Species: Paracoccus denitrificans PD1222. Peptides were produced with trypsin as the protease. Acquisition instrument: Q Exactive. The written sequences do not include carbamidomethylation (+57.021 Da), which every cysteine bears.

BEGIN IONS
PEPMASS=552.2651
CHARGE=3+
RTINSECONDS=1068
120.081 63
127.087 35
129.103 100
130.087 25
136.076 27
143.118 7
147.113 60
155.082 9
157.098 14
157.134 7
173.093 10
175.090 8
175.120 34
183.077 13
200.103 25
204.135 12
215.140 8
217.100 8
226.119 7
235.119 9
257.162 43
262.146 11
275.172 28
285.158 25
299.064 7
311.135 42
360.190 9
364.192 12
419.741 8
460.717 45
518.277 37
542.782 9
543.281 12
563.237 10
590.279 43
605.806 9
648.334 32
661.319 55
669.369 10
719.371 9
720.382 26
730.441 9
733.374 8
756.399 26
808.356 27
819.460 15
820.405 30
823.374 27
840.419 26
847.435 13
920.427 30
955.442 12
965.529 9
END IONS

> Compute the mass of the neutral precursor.
The calculation (m/z − 1.00728) × 3 returns 1653.773 Da.

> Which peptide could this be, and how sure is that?
KSTPYAAQM[Oxidation]AAEDAGK, very strong

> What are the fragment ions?
129.103: y1-H2O
147.113: y1
661.319: y7
257.162: y3-H2O
590.279: y6
648.334: b6
275.172: y3
136.076: immonium Y
808.356: y8
130.087: y1-NH3
847.435: b8
204.135: y2
360.190: b7++
719.371: b7

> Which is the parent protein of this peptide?
Small ribosomal subunit protein uS11 (rpsK, A1B051), residues 57 to 72.

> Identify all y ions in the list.
y1, y2, y3, y6, y7 and y8.